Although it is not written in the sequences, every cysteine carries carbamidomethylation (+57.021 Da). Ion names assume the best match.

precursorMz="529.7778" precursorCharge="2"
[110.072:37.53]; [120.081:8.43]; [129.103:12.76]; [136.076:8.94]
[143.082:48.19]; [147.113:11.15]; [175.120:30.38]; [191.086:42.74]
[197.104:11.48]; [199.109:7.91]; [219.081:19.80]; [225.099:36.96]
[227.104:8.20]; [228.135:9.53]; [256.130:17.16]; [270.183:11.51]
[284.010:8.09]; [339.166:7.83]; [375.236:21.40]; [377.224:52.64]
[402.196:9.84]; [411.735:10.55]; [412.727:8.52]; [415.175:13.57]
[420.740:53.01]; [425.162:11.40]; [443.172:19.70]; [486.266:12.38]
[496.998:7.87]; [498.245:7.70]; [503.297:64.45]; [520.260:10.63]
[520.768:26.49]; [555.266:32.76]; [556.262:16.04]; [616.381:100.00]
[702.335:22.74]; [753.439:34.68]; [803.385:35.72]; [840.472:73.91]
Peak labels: 175.120 is y1 +R, 375.236 is y3 +SL, 503.297 is y4 +Q, 616.381 is y5 +L, 753.439 is y6 +H, 377.224 is y6^2, 840.472 is y7 +S, 420.740 is y7^2, 486.266 is y8^2 +M, 219.081 is b2 +SM, 443.172 is b4 +SH, 556.262 is b5 +L, 411.735 is y7-H2O^2, 425.162 is b4-H2O, 191.086 is a2, 415.175 is a4, 520.768 is prec-H2O^2, 197.104 is internal SH-CO, 225.099 is internal SH, 110.072 is Imm-H
Sequence: SMSHLQSLR
P(correct): 0.99
Alternative assignments: n/a
PTMs: none
Mass error: +6.8 ppm
Intensity explained: 70%
Bond coverage: 7 of 8
Organism: Homo sapiens
Neutral mass: 1057.541 Da
Residues whose order the peaks leave open: S7-L8

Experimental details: Organism: Homo sapiens. Spectra were acquired by HCD fragmentation.